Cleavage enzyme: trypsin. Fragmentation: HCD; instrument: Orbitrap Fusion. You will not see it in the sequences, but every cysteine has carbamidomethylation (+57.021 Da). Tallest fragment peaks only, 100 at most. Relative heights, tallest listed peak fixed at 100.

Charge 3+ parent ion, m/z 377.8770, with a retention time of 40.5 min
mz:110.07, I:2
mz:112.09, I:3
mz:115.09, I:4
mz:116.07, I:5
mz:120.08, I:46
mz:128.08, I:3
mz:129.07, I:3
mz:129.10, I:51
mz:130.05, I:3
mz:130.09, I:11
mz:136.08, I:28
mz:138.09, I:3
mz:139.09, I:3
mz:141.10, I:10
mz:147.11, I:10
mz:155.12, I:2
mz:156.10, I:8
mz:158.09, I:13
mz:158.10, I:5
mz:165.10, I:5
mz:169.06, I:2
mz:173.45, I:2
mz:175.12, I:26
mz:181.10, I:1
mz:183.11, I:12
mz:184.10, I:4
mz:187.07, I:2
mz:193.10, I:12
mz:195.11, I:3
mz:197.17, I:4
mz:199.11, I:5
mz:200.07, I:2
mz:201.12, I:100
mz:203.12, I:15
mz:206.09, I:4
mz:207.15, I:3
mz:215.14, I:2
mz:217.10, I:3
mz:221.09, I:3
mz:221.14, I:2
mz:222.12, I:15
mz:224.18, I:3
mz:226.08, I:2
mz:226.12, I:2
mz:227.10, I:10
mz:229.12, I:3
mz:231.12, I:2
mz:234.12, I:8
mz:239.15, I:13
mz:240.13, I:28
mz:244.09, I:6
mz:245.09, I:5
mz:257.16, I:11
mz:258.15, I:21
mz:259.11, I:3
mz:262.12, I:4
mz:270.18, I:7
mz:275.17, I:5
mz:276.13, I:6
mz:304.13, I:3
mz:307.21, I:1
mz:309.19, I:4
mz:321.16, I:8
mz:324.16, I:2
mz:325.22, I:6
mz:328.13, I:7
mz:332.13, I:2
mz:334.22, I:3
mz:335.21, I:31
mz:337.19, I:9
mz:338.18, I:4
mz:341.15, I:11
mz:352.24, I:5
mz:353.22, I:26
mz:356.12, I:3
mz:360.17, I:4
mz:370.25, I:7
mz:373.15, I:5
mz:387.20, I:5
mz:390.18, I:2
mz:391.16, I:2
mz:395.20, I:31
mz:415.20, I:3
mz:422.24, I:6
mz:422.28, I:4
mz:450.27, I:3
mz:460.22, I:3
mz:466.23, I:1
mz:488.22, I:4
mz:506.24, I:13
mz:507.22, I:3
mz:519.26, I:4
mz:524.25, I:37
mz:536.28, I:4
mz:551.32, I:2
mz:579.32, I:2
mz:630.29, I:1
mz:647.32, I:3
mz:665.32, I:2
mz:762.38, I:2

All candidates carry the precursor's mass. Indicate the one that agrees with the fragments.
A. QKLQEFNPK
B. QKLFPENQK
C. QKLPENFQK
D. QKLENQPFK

C fits best.

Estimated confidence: 99%
Assignments: {"y1-H2O": 129.10, "b2-H2O++": 120.08, "b2-NH3": 240.13, "b3-NH3": 353.22, "y2-NH3": 258.15, "b2-H2O": 239.15, "b2": 257.16, "y1-NH3": 130.09, "int(PEN)": 341.15, "y1": 147.11, "b3": 370.25, "y3": 422.24, "b3-H2O": 352.24, "int(ENF-H2O)": 373.15, "y2": 275.17, "y4": 536.28, "y4-NH3": 519.26, "int(PENF)": 488.22, "y2++": 138.09, "b4-NH3": 450.27, "y5-H2O": 647.32, "y6": 762.38, "int(ENF)": 391.16, "int(NFQ)": 390.18, "y5-H2O++": 324.16, "y5": 665.32, "b5-NH3": 579.32}